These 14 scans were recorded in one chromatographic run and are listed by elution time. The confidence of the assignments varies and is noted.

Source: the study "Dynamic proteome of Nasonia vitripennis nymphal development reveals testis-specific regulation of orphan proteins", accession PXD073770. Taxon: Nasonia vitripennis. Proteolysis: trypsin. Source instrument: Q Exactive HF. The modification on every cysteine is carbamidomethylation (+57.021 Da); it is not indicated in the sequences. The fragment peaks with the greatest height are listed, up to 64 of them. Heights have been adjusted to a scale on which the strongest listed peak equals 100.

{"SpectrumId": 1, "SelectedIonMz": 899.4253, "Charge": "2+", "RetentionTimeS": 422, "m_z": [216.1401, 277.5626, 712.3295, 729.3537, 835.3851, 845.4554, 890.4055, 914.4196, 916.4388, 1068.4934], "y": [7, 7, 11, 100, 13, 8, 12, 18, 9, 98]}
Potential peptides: {"KKNENDPGPPCNNANK selected as M+1": "60%"}
Fragment ions:
- 712.3295: b6-NH3+
- 729.3537: b6+
- 890.4055: precursor-NH3++
- 914.4196: y8+
- 1068.4934: y10+

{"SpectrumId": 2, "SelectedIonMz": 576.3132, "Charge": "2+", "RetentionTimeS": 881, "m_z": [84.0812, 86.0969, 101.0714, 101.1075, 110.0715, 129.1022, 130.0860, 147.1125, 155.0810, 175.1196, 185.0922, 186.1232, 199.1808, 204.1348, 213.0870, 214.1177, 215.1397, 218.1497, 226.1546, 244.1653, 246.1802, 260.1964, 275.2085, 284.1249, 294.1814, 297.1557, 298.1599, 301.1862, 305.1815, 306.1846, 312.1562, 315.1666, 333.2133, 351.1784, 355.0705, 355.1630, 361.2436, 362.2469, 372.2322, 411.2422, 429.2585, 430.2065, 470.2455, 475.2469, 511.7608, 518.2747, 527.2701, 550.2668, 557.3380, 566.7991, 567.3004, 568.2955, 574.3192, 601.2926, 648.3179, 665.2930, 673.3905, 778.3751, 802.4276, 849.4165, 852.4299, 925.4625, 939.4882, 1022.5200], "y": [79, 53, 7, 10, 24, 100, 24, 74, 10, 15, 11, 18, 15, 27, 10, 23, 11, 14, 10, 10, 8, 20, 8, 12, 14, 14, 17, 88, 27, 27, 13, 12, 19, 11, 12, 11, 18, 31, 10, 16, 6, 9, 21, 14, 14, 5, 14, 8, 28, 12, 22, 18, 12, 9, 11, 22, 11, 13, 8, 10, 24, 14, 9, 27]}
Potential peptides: {"KPSYTPSSGVK selected as M+1": "99%"}
PTMs: none | Residues the ladder does not order: S3-T5, P6-G9
Fragment ions:
- 84.0812: K-NH3 immonium
- 101.1075: a1+
- 129.1022: y1-H2O+
- 130.0860: y1-NH3+
- 147.1125: y1+
- 226.1546: b2+
- 246.1802: y2+
- 511.7608: y10++
- 566.7991: precursor-H2O++
- 567.3004: precursor-NH3++
- 574.3192: y6+
- 925.4625: y9+
- 1022.5200: y10+

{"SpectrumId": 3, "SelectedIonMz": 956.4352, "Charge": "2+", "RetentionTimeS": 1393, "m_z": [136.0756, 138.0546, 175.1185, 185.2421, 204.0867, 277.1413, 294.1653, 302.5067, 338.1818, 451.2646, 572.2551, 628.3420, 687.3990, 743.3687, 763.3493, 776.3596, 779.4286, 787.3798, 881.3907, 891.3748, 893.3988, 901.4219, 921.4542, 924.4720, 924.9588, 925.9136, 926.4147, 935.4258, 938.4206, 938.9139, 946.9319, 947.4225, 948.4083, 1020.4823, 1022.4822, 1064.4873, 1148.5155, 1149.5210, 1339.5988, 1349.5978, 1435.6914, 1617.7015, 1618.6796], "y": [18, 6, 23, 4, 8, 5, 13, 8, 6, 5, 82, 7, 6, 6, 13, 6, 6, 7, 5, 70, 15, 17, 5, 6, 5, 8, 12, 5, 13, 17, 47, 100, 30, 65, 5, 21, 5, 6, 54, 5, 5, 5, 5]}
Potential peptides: {"HRYDGFDKEMNANASR selected as M+1": "90%"}
PTMs: none | Residues the ladder does not order: H1-R2, Y3-D4, G5-F6, K8-E9, M10-S15
Fragment ions:
- 136.0756: Y immonium
- 175.1185: y1+
- 277.1413: b2-NH3+
- 294.1653: b2+
- 572.2551: b4+
- 763.3493: y7+
- 776.3596: b6+
- 891.3748: b7+
- 946.9319: precursor-H2O++
- 947.4225: precursor-NH3++
- 1020.4823: y9+
- 1148.5155: b9+
- 1149.5210: b9+ M+1
- 1339.5988: y12+
- 1617.7015: y14+

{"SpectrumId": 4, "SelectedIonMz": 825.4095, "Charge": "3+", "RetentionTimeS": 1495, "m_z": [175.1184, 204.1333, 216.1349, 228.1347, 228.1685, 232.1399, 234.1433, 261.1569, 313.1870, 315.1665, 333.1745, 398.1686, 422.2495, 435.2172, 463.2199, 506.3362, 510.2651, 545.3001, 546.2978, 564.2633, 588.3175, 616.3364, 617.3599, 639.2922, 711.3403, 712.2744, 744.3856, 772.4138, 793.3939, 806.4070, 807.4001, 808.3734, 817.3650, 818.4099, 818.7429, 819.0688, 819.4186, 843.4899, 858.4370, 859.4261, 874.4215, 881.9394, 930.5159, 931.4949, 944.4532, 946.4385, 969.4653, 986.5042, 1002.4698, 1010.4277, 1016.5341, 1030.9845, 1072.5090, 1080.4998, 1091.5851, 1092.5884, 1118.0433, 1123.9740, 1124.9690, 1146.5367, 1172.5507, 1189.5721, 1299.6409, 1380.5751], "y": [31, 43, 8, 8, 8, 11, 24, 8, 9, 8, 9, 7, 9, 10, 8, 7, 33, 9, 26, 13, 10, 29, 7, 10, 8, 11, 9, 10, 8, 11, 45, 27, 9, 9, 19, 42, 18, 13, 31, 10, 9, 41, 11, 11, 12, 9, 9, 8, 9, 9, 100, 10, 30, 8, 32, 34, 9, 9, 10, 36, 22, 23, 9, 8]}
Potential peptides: {"KSPTMDQGVQTGQQQNQANNIGK selected as M+2": "98%"}
PTMs: none | Residues the ladder does not order: T4-V9, G12-Q14, N19-I21, G22-K23
Fragment ions:
- 204.1333: y2+
- 216.1349: b2+
- 313.1870: b3+
- 545.3001: y5+
- 616.3364: y6+
- 744.3856: y7+
- 818.7429: precursor-H2O+++
- 819.0688: precursor-NH3+++
- 858.4370: y8+
- 944.4532: b9+
- 969.4653: y9-NH3+
- 986.5042: y9+
- 1072.5090: b10+
- 1080.4998: y20++
- 1172.5507: y22++
- 1299.6409: y12+

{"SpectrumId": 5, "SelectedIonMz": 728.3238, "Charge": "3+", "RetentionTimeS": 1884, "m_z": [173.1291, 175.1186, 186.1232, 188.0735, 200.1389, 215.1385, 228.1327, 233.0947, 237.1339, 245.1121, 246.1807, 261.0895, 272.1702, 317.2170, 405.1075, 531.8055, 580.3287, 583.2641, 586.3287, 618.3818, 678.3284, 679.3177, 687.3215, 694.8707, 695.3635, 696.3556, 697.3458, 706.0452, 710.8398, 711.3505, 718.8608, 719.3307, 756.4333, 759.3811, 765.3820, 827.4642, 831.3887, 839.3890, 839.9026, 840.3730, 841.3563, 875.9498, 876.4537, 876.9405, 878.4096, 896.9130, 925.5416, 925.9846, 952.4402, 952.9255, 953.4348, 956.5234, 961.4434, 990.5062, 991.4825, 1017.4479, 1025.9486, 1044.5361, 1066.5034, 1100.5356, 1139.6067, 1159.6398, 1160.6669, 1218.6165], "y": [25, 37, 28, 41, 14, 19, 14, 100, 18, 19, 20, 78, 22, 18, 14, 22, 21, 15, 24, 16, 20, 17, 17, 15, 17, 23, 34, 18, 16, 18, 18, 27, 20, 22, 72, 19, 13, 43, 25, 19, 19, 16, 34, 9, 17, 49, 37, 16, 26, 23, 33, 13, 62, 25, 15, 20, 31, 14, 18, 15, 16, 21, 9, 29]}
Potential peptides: {"MEEDCEDNPHGHITSLAVK selected as M+1": "99%"}
PTMs: only the fixed ones | Residues the ladder does not order: D7-N8, G11-I13, T14-L16, V18-K19
Fragment ions:
- 233.0947: a2+
- 246.1807: y2+
- 261.0895: b2+
- 317.2170: y3+
- 405.1075: internal EDC
- 531.8055: y10++
- 580.3287: y11++
- 618.3818: y6+
- 694.8707: y13++
- 759.3811: y14++
- 839.3890: y15++
- 896.9130: y16++
- 925.5416: y9+
- 952.4402: y17-H2O++
- 952.9255: y17-NH3++
- 953.4348: y17-NH3++ M+1
- 961.4434: y17++
- 1017.4479: y18-NH3++
- 1025.9486: y18++
- 1159.6398: y11+

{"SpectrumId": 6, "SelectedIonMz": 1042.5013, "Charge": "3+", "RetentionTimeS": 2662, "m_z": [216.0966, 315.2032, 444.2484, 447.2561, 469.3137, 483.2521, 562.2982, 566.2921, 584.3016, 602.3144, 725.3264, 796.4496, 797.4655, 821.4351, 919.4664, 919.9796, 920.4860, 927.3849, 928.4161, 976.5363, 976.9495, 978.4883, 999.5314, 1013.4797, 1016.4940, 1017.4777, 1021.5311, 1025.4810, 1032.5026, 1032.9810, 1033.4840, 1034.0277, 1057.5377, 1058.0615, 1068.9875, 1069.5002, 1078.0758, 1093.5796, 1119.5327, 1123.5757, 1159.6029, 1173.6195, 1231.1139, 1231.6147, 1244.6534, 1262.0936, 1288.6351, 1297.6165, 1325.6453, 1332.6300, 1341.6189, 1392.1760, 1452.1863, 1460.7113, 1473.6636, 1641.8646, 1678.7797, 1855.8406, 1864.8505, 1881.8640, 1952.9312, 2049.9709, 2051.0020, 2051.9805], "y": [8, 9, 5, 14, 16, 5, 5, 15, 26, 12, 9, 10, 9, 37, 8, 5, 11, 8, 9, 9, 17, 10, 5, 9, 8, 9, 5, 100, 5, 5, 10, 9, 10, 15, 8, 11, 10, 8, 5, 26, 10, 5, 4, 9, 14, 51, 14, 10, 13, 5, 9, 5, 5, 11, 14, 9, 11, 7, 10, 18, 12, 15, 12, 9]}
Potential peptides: {"ATGLTSAPSTTSPPPGGGFDSDGPQSHAVATQK selected as M+1": "90%"}
PTMs: none | Residues the ladder does not order: A1-T5, P8-T10, P15-D20, S21-D22, G23-V29, A30-K33
Fragment ions:
- 216.0966: internal QS
- 444.2484: b5+
- 447.2561: y4+
- 562.2982: y11++
- 584.3016: b7-H2O+
- 602.3144: b7+
- 928.4161: y19++
- 976.9495: y20++
- 1016.4940: y21-H2O++
- 1025.4810: y21++
- 1068.9875: y22++
- 1119.5327: y23++
- 1123.5757: y11+
- 1262.0936: y26++
- 1297.6165: y27++
- 1325.6453: y13+
- 1332.6300: y28-NH3++
- 1855.8406: y19+
- 1952.9312: y20+
- 2049.9709: y21+

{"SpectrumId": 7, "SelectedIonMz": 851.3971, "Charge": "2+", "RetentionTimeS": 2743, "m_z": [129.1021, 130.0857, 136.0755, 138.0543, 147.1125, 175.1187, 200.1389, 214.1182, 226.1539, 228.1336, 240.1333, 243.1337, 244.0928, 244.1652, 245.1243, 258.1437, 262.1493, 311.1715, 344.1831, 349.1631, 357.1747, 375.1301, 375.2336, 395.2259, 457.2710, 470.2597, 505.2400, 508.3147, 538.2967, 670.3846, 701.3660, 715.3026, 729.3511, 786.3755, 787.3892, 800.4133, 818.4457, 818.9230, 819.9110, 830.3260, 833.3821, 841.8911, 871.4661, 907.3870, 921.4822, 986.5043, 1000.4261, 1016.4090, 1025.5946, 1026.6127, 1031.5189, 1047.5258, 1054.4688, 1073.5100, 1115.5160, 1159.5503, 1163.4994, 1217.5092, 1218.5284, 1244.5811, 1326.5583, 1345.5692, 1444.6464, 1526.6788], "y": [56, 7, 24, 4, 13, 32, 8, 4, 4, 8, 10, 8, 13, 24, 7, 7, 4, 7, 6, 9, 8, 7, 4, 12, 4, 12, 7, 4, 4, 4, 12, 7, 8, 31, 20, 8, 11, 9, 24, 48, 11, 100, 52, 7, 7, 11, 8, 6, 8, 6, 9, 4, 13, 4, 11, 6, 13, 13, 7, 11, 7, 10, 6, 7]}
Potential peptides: {"ENGREEDAVYYLSR selected as M+1": "99%"}
PTMs: none | Residues the ladder does not order: G3-R4, A8-V9
Fragment ions:
- 136.0755: Y immonium
- 175.1187: y1+
- 244.0928: b2+
- 245.1243: y2-NH3+
- 262.1493: y2+
- 375.2336: y3+
- 538.2967: y4+
- 701.3660: y5+
- 715.3026: b6+
- 729.3511: y12++
- 786.3755: y13++
- 830.3260: b7+
- 841.8911: precursor-H2O++
- 871.4661: y7+
- 986.5043: y8+
- 1000.4261: b9+
- 1115.5160: y9+
- 1163.4994: b10+
- 1244.5811: y10+
- 1326.5583: b11+
- 1526.6788: b13+

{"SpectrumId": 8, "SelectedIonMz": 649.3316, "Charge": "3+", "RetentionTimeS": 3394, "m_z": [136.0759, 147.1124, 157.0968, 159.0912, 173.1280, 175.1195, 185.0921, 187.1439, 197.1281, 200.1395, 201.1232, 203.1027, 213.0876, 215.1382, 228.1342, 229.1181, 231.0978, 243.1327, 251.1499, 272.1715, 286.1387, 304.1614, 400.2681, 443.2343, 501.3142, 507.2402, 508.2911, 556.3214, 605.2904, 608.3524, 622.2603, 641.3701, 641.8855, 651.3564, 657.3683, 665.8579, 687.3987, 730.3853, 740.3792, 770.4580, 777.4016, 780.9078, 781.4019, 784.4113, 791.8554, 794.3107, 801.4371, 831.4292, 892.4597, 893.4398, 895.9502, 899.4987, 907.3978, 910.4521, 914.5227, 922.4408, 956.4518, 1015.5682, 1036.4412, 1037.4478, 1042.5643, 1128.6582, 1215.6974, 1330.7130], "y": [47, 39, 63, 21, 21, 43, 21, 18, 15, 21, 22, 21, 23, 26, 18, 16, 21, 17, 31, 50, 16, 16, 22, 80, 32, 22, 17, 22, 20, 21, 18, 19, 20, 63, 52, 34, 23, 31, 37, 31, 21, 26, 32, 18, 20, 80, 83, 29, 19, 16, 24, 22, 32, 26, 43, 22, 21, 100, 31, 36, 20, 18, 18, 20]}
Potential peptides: {"LHNTPPDFLQMPLHER selected as M+1": "90%"}
PTMs: none | Residues the ladder does not order: L1-H2, N3-T4, P5-F8, Q10-M11, P12-H14
Fragment ions:
- 175.1195: y1+
- 251.1499: b2+
- 304.1614: y2+
- 651.3564: y5+
- 740.3792: y12++
- 910.4521: y7+
- 922.4408: b8+

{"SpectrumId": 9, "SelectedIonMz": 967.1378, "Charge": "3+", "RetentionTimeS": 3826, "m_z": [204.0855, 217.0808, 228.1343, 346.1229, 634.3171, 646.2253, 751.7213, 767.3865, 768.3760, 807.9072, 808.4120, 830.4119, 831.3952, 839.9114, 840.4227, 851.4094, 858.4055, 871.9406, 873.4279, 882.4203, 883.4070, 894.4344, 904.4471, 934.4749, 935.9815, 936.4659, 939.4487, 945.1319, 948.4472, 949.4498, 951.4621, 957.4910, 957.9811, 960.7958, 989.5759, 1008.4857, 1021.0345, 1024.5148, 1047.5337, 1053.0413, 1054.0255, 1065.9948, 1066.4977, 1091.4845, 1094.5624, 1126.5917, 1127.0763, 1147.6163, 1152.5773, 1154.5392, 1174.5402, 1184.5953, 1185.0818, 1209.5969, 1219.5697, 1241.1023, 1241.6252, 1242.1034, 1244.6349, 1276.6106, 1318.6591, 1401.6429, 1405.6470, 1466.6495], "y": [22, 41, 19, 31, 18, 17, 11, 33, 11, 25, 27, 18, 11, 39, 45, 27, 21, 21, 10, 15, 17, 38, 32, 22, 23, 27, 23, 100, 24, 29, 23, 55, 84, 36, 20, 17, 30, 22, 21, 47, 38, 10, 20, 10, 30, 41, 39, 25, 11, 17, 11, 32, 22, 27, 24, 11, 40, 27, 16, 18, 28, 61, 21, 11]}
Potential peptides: {"SEEANDFGIKQPIISRDDDM[+15.9949]FGLQR selected as M+2": "90%"}
PTMs: oxidation on M20 | Residues the ladder does not order: N5-D6, I9-K10, P12-D18, M20-R25
Fragment ions:
- 217.0808: b2+
- 346.1229: b3+
- 646.2253: b6+
- 767.3865: y6+
- 807.9072: y14-CH4SO++
- 808.4120: y14-CH4SO++ M+1
- 831.3952: y14-NH3++
- 839.9114: y14++
- 882.4203: y7+
- 894.4344: y23+++
- 945.1319: precursor-CH4SO+++
- 960.7958: precursor-NH3+++
- 1008.4857: b18++
- 1021.0345: y18-CH4SO++
- 1024.5148: y17++
- 1053.0413: y18++
- 1065.9948: b19++
- 1066.4977: b19++ M+1
- 1091.4845: b10+
- 1126.5917: y19++
- 1219.5697: b11+
- 1241.1023: y21++
- 1244.6349: y22-CH4SO++
- 1276.6106: y22++
- 1405.6470: y24++

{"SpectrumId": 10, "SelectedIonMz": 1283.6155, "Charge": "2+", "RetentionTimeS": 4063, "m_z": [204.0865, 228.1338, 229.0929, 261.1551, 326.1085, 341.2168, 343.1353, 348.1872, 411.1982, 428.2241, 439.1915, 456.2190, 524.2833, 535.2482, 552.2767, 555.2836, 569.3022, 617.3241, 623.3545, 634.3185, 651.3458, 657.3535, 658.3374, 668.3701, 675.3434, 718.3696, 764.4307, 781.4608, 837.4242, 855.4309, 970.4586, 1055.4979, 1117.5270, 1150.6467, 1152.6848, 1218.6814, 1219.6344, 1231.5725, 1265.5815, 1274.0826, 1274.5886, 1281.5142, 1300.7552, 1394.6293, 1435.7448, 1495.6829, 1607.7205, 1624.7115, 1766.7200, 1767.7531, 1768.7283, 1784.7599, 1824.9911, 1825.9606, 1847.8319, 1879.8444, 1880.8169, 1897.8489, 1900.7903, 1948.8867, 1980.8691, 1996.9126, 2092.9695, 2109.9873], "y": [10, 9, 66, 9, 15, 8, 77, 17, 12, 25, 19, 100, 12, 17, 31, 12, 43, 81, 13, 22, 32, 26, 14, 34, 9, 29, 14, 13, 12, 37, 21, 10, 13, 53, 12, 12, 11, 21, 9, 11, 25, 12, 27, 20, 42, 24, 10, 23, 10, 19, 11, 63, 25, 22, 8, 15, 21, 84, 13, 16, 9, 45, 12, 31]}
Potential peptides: {"NNNILVLCETYNFDHTPTASNK selected as M+1": "99%"}
PTMs: only the fixed ones | Residues the ladder does not order: P17-A19, N21-K22
Fragment ions:
- 228.1338: internal NI
- 229.0929: b2+
- 261.1551: y2+
- 326.1085: b3-NH3+
- 341.2168: internal NIL
- 343.1353: b3+
- 348.1872: y3+
- 428.2241: a4+
- 439.1915: b4-NH3+
- 456.2190: b4+
- 552.2767: b5-NH3+
- 569.3022: b5+
- 617.3241: y6+
- 651.3458: b6-NH3+
- 668.3701: b6+
- 718.3696: y7+
- 764.4307: b7-NH3+
- 781.4608: b7+
- 837.4242: y8-H2O+
- 855.4309: y8+
- 970.4586: y9+
- 1055.4979: y18++
- 1117.5270: y10+
- 1231.5725: y11+
- 1274.5886: precursor-NH3++
- 1394.6293: y12+
- 1495.6829: y13+
- 1624.7115: y14+
- 1784.7599: y15+
- 1847.8319: b15+
- 1879.8444: y16-H2O+
- 1880.8169: y16-NH3+
- 1897.8489: y16+
- 1948.8867: b16+
- 1996.9126: y17+
- 2092.9695: y18-NH3+
- 2109.9873: y18+

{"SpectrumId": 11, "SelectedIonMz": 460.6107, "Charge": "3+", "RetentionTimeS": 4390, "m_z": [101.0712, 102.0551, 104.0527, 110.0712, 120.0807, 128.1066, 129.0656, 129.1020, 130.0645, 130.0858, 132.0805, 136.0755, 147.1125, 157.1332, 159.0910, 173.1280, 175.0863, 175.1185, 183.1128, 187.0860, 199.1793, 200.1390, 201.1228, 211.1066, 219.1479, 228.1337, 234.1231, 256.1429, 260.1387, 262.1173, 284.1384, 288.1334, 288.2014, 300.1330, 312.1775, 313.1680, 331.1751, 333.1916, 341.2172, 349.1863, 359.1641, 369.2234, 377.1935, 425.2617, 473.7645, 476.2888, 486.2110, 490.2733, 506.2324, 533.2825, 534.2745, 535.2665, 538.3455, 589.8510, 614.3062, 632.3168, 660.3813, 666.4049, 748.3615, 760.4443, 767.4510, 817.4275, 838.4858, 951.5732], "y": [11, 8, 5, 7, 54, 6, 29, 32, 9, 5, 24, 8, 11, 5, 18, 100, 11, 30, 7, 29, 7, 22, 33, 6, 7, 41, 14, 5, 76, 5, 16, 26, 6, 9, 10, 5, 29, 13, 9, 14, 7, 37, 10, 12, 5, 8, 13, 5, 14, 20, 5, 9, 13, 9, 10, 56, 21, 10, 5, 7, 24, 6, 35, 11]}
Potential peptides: {"TVLNIATQLLHR selected as M+1": "99%"}
PTMs: none | Residues the ladder does not order: T1-V2, L3-N4
Fragment ions:
- 101.0712: Q immonium
- 110.0712: H immonium
- 173.1280: a2+
- 175.1185: y1+
- 183.1128: b2-H2O+
- 201.1228: b2+
- 312.1775: y2+
- 341.2172: internal LNI
- 425.2617: y3+
- 476.2888: y8++
- 538.3455: y4+
- 589.8510: y10++
- 666.4049: y5+
- 767.4510: y6+
- 838.4858: y7+
- 951.5732: y8+

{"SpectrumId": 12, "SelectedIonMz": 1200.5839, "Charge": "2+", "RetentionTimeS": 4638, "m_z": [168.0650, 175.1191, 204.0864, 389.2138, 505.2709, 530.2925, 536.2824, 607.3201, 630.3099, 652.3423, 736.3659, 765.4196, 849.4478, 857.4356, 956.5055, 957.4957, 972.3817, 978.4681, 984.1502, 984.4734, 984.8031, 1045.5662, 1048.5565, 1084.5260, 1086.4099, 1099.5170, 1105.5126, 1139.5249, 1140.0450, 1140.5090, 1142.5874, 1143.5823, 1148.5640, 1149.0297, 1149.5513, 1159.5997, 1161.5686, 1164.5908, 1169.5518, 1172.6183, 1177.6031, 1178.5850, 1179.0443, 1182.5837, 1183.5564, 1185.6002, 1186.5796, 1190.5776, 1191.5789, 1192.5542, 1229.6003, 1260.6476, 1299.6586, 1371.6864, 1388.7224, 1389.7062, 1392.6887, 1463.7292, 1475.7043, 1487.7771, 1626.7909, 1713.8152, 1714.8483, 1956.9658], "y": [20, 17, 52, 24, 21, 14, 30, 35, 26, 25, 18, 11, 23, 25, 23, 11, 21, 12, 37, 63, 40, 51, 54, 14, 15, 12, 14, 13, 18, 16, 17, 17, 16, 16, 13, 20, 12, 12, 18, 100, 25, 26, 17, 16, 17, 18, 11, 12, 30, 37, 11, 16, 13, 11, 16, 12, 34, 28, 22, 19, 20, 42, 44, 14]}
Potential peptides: {"VNTQGSVSYASQEPWLFSGSVR selected as M+1": "70%", "VN[+0.9840]TQGSVSYASQEPWLFSGSVR": "20%"}
Deamidation and a 13C precursor both add about 1 Da.
Fragment ions under the best match:
- 175.1191: y1+
- 505.2709: y5+
- 652.3423: y6+
- 765.4196: y7+
- 1048.5565: y9+
- 1084.5260: y20-H2O++
- 1159.5997: y10-H2O+
- 1177.6031: y10+
- 1191.5789: precursor-NH3++
- 1392.6887: y12+
- 1463.7292: y13+
- 1626.7909: y14+
- 1713.8152: y15+

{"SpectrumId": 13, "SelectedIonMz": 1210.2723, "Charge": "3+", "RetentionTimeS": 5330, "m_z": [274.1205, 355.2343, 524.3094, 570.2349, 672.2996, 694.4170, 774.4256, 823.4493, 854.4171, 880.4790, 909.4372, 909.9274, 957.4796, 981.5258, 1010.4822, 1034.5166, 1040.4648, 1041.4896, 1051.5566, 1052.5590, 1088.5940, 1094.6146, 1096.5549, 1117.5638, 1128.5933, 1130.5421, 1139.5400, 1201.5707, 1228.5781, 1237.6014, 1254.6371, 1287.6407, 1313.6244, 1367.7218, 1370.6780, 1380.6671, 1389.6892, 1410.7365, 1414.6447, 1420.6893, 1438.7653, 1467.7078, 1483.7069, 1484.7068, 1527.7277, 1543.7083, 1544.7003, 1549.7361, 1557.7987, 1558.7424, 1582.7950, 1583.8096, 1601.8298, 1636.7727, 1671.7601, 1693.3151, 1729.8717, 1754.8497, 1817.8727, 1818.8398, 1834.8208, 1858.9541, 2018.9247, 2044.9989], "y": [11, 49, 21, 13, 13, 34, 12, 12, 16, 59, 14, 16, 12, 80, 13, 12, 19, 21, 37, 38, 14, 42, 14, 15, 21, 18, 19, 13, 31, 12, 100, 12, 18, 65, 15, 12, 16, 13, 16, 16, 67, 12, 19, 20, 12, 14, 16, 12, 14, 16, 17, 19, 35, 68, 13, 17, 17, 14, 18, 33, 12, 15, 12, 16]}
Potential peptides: {"IQLPIEDDSEKTNVWEQYALCITGEGLTYLK selected as M+2": "99%"}
PTMs: only the fixed ones | Residues the ladder does not order: I1-Q2, P4-E6, D7-N13, E25-L27, T28-K31
Fragment ions:
- 274.1205: internal LC
- 355.2343: b3+
- 524.3094: y4+
- 694.4170: b6+
- 823.4493: y7+
- 880.4790: y8+
- 981.5258: y9+
- 1094.6146: y10+
- 1130.5421: b19++
- 1237.6014: y11-NH3+
- 1254.6371: y11+
- 1367.7218: y12+
- 1438.7653: y13+
- 1483.7069: b13+
- 1484.7068: b13+ M+1
- 1543.7083: b27-NH3++
- 1582.7950: b14+
- 1583.8096: y14-H2O+
- 1601.8298: y14+
- 1636.7727: y28++
- 1693.3151: y29++
- 1729.8717: y15+
- 1858.9541: y16+
- 2044.9989: y17+

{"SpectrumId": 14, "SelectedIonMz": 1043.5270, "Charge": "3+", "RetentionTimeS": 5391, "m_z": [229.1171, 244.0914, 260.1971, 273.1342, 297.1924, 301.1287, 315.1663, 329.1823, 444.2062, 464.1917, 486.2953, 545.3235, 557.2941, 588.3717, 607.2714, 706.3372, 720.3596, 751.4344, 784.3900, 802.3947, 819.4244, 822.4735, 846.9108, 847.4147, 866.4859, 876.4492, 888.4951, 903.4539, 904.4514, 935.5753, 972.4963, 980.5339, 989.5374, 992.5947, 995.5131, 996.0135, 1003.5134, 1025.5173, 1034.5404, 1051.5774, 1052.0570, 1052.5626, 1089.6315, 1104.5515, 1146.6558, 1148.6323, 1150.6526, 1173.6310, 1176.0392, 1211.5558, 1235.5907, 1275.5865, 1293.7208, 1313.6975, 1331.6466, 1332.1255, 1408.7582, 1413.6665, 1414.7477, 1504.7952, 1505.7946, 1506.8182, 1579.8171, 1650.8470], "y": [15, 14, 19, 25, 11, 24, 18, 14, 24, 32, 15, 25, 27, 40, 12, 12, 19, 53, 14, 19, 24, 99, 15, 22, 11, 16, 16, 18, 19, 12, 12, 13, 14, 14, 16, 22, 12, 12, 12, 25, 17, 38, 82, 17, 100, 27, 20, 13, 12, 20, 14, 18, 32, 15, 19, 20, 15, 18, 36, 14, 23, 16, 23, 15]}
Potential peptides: {"LSNLEYVGIDMIEAGNDFGPGIAYGSALIK selected as M+1": "99%"}
PTMs: none | Residues the ladder does not order: L1-N3, L4-E5, I12-E13, G15-N16, P20-I22, G25-L28, I29-K30
Fragment ions:
- 229.1171: internal ID
- 260.1971: y2+
- 315.1663: b3+
- 329.1823: internal GSAL
- 444.2062: internal SNLE
- 545.3235: y11++
- 557.2941: b5+
- 588.3717: y6+
- 720.3596: b6+
- 751.4344: y7+
- 802.3947: b7-NH3+
- 819.4244: b7+
- 822.4735: y8+
- 876.4492: b8+
- 972.4963: b9-NH3+
- 989.5374: b9+
- 1003.5134: y20-H2O++
- 1089.6315: y11+
- 1104.5515: b10+
- 1146.6558: y12+
- 1235.5907: b11+
- 1293.7208: y13+
- 1331.6466: b12-NH3+
- 1408.7582: y14+
- 1504.7952: y15-H2O+
- 1505.7946: y15-H2O+ M+1
- 1579.8171: y16+
- 1650.8470: y17+